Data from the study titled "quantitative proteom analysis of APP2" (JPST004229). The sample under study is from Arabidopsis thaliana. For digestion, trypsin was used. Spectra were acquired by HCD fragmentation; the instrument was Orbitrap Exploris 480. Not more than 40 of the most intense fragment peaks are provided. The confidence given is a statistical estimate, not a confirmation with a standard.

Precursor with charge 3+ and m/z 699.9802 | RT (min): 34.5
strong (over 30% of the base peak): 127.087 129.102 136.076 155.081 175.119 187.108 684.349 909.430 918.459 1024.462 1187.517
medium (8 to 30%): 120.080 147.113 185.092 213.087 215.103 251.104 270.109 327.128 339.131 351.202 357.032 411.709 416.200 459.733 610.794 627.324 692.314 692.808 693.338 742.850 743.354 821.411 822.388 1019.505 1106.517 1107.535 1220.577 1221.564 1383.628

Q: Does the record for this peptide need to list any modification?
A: No modifications to list.

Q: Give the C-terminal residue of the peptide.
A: Arginine (R).

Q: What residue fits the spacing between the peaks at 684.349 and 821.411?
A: Spacing 137.062 -> histidine (H), residue mass 137.059.

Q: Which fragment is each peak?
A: {"F immonium": 120.080, "a2": 127.087, "Y immonium": 136.076, "b2": 155.081, "y1": 175.119, "internal PD-CO": 185.092, "internal PD": 213.087, "b3": 270.109, "internal PDN": 327.128, "y8++": 459.733, "y11++": 610.794, "y5": 627.324, "y6": 684.349, "y13++": 742.850, "y13++ isotope": 743.354, "y7": 821.411, "y8": 918.459, "y9": 1019.505, "y11": 1220.577}

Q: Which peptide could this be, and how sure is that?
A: GPDNTETYNSTPHGTGFFR
Chance of being right: 99%

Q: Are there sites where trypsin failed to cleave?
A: It has none.

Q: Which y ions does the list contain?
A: y1, y5, y6, y7, y8, y9, y11 and y13.

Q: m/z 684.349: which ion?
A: The peak at m/z 684.349 is the ion y6, which here means the last 6 residues (GTGFFR), charge 1+.

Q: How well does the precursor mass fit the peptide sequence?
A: The theoretical m/z is 699.9802, which gives an error of 0.0 ppm.